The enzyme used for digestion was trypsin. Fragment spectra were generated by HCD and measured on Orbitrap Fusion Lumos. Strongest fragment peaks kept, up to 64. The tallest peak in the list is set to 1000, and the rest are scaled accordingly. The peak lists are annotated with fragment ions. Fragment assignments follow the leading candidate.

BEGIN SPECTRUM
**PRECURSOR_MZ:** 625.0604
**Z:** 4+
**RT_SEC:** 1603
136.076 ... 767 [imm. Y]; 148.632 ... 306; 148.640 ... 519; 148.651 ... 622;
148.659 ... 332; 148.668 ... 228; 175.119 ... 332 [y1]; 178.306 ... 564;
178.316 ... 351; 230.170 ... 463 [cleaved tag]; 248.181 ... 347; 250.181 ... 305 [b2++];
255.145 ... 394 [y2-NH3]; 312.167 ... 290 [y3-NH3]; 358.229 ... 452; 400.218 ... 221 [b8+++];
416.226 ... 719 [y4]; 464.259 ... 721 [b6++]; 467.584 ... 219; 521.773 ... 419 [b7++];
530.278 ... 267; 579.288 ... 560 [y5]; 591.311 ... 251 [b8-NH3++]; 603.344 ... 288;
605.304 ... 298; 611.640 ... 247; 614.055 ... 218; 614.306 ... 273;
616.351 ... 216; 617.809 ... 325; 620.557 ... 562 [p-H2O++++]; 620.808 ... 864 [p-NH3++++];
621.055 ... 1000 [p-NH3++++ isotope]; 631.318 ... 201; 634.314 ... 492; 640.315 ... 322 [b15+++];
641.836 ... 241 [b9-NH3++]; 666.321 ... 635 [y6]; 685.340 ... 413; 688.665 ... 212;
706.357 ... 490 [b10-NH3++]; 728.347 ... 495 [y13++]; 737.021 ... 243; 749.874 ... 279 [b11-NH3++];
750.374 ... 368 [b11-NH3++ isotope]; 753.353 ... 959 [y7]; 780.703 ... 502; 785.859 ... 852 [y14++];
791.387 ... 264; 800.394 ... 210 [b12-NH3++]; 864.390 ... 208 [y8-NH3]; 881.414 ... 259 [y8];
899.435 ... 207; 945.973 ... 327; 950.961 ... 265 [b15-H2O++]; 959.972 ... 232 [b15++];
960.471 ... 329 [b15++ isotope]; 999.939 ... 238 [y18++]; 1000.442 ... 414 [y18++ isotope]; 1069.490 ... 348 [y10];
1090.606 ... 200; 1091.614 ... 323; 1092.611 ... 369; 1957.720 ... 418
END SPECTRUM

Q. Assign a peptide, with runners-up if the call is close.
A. (tmt)-LRPESDDRTESTQSSYSGPR
Match probability: 99%

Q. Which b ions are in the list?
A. b2, b6, b7, b8 and b15.

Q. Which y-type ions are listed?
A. y1, y4, y5, y6, y7, y8, y10, y13, y14 and y18.